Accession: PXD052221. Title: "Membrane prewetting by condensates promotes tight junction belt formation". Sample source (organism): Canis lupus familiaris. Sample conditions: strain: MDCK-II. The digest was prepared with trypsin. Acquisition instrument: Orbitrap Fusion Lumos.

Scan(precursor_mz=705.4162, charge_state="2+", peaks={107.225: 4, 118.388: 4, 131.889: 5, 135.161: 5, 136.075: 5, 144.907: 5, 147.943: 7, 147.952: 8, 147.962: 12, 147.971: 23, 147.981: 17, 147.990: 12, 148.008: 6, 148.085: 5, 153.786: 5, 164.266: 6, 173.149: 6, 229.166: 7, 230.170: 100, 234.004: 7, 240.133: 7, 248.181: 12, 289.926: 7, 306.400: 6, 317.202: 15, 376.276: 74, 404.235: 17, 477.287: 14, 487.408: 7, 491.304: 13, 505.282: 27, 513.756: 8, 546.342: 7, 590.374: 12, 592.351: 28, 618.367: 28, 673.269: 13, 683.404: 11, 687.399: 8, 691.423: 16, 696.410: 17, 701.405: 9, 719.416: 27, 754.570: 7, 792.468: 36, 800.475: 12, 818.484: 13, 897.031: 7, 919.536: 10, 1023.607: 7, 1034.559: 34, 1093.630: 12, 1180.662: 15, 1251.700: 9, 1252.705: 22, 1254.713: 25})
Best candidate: [TMT6plex]-SSTITVTDK[TMT6plex] - high
Precursor mass error: -0.0 ppm | Share of listed intensity explained: 61% | Bonds covered: 8 of 8 | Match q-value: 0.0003 | Measured neutral mass: 1408.818 Da
What each peak is: 230.170 intact tag, 317.202 b1, 376.276 y1, 404.235 b2, 477.287 a3, 491.304 y2, 505.282 b3, 590.374 a4, 592.351 y3, 618.367 b4, 691.423 y4, 696.410 parent-H2O²⁺, 701.405 b5-H2O, 719.416 b5, 792.468 y5, 800.475 b6-H2O, 818.484 b6, 919.536 b7, 1034.559 b8, 1093.630 y8